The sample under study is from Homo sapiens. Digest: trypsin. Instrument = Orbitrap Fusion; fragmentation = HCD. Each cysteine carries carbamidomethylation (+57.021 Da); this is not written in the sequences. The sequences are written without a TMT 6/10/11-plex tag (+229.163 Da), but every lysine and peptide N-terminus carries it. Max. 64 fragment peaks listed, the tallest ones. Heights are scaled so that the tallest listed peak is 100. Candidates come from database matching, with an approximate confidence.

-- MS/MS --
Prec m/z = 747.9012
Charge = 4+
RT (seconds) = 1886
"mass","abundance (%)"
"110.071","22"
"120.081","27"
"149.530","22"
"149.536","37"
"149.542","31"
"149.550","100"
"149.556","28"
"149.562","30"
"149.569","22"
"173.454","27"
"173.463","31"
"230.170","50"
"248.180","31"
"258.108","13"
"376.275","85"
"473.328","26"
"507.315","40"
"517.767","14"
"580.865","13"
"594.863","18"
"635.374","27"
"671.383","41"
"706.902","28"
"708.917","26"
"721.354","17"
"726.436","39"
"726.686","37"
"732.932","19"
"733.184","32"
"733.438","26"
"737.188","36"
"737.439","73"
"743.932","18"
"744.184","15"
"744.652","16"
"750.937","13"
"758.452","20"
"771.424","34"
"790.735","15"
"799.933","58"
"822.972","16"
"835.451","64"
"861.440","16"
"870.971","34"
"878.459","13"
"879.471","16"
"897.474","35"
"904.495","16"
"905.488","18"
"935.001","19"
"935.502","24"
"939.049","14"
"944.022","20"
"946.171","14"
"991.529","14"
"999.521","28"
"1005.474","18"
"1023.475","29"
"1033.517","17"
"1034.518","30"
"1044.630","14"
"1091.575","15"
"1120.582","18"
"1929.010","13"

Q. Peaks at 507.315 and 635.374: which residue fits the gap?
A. The gap is 128.059, which matches glutamine (Q), residue mass 128.059.

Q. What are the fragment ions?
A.
| m/z | ion |
|---|---|
| 376.275 | y1 |
| 507.315 | y2 |
| 635.374 | y3 |
| 878.459 | y5 |
| 1120.582 | y7 |
| 1044.630 | b5 |
| 671.383 | b8(2+) |
| 706.902 | b9(2+) |
| 771.424 | b10(2+) |
| 799.933 | b11(2+) |
| 835.451 | b12(2+) |
| 870.971 | b13(2+) |
| 935.001 | b14(2+) |
| 999.521 | b15(2+) |
| 861.440 | y5-17 |
| 258.108 | internal AEG |
| 230.170 | intact tag |
| 935.502 | b14(2+) M+1 |

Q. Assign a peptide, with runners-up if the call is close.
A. CKPSLPAEAEGAAQELENQMK
Probability correct: 0.99

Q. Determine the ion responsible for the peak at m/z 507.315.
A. mz=507.315; ion=y2; description=the last 2 residues (MK), charge 1+

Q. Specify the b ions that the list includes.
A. b5, b8, b9, b10, b11, b12, b13, b14 and b15.

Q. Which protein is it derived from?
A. Transmembrane protein 120A (TMEM120A, Q9BXJ8), residues 68 to 88.